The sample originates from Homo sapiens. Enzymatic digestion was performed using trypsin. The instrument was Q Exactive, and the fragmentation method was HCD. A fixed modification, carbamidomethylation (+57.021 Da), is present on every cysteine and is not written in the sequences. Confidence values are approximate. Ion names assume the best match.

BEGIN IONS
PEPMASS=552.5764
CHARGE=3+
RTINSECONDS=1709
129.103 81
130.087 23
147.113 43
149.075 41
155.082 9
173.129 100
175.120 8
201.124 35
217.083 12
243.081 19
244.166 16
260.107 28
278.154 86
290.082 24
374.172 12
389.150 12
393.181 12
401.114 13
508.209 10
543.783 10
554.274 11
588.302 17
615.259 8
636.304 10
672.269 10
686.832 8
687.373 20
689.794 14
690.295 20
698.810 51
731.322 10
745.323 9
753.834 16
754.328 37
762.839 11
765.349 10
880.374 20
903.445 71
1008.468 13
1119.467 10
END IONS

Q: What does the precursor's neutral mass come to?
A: 1654.707 Da = 3 × (m/z − 1.00728).

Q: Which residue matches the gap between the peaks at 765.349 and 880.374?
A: The gap equals 115.025 and corresponds to aspartate (D), which has a residue mass of 115.027.

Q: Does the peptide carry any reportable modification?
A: No reportable modification.

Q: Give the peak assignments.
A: y1 +K (147.113) | y2 +M (278.154) | y3 +D (393.181) | y4 +D (508.209) | y5 +K (636.304) | y6 +E (765.349) | y7 +D (880.374) | y8 +K (1008.468) | y9++ +V (554.274) | y11++ +CE (698.810) | y12++ +Q (762.839) | b2 +MQ (260.107) | y1-H2O (129.103) | y1-NH3 (130.087) | y6-H2O++ (374.172) | y11-NH3++ (690.295) | y12-H2O++ (753.834) | y12-NH3++ (754.328) | b2-NH3 (243.081) | internal CE (290.082) | internal CEV (389.150)

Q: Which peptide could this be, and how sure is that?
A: MQCEVKDEKDDMK
Conf.: confident, 99%

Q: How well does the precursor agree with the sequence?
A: m/z calculated: 552.5740. Resulting error: +4.4 ppm.

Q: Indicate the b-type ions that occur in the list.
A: b2.

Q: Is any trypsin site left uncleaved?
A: The number of missed sites is 2: after K6 and K9.

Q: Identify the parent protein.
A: Protein LLP homolog (LLPH, Q9BRT6), residues 62 to 74.